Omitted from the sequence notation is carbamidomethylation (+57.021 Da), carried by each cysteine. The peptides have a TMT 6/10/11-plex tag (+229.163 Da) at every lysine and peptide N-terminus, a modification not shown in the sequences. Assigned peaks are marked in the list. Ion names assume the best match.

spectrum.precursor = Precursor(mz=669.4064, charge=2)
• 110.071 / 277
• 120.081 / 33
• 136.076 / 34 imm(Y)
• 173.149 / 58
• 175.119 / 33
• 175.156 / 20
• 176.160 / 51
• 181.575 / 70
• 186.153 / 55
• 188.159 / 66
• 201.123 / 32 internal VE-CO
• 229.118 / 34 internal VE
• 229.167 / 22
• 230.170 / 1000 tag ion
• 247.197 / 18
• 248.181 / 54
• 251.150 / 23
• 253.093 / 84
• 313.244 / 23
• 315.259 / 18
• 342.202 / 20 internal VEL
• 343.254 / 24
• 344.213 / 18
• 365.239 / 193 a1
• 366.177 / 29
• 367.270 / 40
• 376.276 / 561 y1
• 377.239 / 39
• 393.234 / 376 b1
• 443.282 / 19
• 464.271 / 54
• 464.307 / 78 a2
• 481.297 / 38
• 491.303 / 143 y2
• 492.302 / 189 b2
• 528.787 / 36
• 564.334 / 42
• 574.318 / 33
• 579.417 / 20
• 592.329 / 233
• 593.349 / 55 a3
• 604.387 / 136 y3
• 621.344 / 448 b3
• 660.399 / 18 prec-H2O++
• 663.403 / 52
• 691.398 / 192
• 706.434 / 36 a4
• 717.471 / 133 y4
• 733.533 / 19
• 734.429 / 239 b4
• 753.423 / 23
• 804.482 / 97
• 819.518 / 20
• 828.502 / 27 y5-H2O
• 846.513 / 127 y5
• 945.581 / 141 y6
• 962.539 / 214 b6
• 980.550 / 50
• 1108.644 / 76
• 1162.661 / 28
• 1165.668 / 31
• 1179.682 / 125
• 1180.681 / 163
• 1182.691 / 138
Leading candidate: YVELLDK, 99%
Modifications: only the fixed ones; Formula: C57[13C]8H106N10[15N]2O17; Monoisotopic mass: 1336.8008 Da; Intensity explained: 62%; Bond coverage: 6 of 6; Neutral mass: 1336.798 Da; Stretches of unproven order: none

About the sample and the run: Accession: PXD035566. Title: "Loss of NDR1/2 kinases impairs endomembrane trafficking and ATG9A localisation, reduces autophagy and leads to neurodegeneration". The sample comes from Mus musculus. Recorded for this sample: strain: C57BL/6J background; material: hippocampus; time: postnatal day 20; extract: total proteome (phospho-enrichment flow-through), high-pH reversed-phase fraction; tmt mix: 5 control and 5 Ndr1/2 double knockout hippocampi; fraction: high-pH fraction 4. The protease here was trypsin. Acquisition details: instrument Orbitrap Eclipse, fragmentation HCD.